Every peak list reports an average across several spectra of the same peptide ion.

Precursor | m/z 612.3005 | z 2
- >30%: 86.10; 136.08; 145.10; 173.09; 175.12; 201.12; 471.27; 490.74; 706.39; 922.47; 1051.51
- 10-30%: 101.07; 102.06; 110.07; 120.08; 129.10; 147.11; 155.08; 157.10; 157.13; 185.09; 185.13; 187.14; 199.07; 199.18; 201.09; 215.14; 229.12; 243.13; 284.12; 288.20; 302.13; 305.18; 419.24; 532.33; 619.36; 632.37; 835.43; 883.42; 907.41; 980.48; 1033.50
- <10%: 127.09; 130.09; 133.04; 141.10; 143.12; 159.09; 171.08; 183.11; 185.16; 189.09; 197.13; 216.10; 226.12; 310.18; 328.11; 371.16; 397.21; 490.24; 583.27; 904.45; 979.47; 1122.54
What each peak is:
a2 145.10
b2 173.09
immonium L/I 86.10
y8 922.47
SL internal 201.12
y9 1051.51
y6 706.39
y1 175.12
immonium E 102.06
y7 835.43
y5 619.36
b3 302.13
y3 419.24
AE internal 201.09
b3-H2O 284.12
b2-H2O 155.08
y9-H2O 1033.50
y2 288.20
y4 532.33
y8-H2O 904.45
b4-H2O 371.16
SL-H2O internal 183.11
y10 1122.54
Rank 1: TAESESSLMLR (firm, 99%)
PTMs: none
Molecular formula: C49H86N14O20S
Bond coverage: 10 of 10
Protein: Deferrochelatase (efeB, P31545)
Protein's organism: Escherichia coli

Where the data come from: The sample was prepared from Escherichia coli. Fragmented by HCD.